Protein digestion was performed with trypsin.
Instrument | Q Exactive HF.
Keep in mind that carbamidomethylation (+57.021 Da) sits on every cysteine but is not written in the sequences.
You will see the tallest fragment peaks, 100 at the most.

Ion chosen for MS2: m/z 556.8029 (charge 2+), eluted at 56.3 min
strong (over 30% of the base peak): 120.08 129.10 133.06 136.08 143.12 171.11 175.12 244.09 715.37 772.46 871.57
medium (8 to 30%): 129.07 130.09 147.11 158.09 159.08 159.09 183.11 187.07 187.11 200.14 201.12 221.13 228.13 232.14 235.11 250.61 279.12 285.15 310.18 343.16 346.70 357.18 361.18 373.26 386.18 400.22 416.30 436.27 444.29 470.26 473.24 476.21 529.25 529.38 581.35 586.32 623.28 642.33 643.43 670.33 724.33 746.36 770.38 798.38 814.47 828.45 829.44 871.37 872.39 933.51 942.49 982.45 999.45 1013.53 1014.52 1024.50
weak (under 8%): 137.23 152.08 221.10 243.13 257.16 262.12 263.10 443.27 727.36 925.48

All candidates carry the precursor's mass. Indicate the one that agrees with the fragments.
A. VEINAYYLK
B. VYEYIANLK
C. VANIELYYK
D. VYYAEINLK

Best fit: C

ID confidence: 99%
Assignments: 129.10 (y1-H2O); 130.09 (y1-NH3); 136.08 (immonium Y); 143.12 (a2); 147.11 (y1); 171.11 (b2); 257.16 (a3); 285.15 (b3); 310.18 (y2); 357.18 (internal-NIE); 470.26 (internal-NIEL); 473.24 (y3); 586.32 (y4); 715.37 (y5); 828.45 (y6); 925.48 (y7-NH3); 942.49 (y7); 1013.53 (y8)